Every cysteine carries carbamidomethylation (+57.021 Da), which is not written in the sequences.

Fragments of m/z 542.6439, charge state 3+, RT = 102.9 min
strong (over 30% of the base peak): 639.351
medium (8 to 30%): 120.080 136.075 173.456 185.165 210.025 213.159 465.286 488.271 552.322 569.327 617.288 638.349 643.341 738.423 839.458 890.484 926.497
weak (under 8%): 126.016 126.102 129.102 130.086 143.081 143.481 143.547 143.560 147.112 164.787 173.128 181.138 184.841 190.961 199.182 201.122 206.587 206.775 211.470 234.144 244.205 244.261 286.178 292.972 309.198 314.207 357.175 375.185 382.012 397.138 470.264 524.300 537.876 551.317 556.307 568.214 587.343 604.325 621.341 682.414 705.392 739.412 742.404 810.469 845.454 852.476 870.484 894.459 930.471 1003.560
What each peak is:
- 181.138: y1 +R[Label:13C(6)]
- 309.198: y2 +Q
- 465.286: y4 +GV
- 552.322: y5 +S
- 639.351: y6 +S
- 738.423: y7 +V
- 839.458: y8 +T
- 926.497: y9 +S
- 213.159: b2 +VL
- 314.207: b3 +T
- 587.343: b6 +TTA
- 621.341: y6-H2O
- 569.327: b6-H2O
- 682.414: b7-H2O
- 870.484: b9-H2O
- 185.165: a2
- 173.128: int. LS-CO
- 201.122: int. LS
- 286.178: int. TAL
- 375.185: int. TTTA
Leading candidate: VLTTTALSTVSSGVQR[Label:13C(6)] (prob. 0.99)
Intensity explained: 51%
Bonds covered: 11 of 15
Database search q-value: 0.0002
Source protein: CLIP-associating protein 2 (CLASP2, O75122)
Protein's organism: Homo sapiens
Observed mass: 1624.910 Da

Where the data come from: Sample species: Homo sapiens. The study captures proteins bound to CGG repeat RNA inside cells to find regulators of repeat-associated non-AUG (RAN) translation in FXTAS. HEK293T cells were SILAC-labelled, with light cells expressing a PP7-tagged AUG-nLuc control RNA, medium cells a CGG100 repeat RNA and heavy cells a GGGGCC70 repeat RNA. Tagged RNAs were pulled down via FLAG-tagged PP7 coat protein under basal conditions or after thapsigargin-induced stress, in two independent experiments. Triplex SILAC HEK293T, PP7-tagged RNA baits captured with PCP-3xFLAG on M2 FLAG beads; on-bead DTT reduction and trypsin digestion; 50 cm PepMap C18 nano-LC, 180 min gradient; Orbitrap Fusion. The sample: strain: HEK293T; material: cells; extract: FLAG pull-down of PP7-tagged RNA. The sample was digested using trypsin. Acquisition: HCD on Orbitrap Fusion.